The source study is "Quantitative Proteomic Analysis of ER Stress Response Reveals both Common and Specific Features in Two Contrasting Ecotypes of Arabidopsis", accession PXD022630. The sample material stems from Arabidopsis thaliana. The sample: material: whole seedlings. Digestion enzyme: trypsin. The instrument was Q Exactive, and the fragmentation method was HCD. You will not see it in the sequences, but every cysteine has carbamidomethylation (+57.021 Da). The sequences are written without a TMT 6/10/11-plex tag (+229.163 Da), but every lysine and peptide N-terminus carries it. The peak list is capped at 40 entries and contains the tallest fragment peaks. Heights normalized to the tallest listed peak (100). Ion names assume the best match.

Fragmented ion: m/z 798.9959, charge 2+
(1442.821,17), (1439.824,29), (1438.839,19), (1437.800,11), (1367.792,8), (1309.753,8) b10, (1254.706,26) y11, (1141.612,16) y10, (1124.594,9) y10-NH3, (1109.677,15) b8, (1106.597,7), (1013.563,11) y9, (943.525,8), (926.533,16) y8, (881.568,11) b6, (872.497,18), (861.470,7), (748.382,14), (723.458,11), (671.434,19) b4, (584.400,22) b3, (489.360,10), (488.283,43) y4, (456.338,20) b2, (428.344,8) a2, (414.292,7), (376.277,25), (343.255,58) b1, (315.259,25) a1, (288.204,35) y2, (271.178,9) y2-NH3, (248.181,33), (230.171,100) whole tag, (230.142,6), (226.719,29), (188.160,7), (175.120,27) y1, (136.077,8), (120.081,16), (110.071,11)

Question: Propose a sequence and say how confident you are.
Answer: LIQSPLLDAEIR
ID confidence: 0.99

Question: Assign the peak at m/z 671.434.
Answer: Assignment for m/z 671.434: b4, i.e. the first 4 residues (LIQS), charge 1+.

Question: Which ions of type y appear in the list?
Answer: y1, y2, y4, y8, y9, y10 and y11.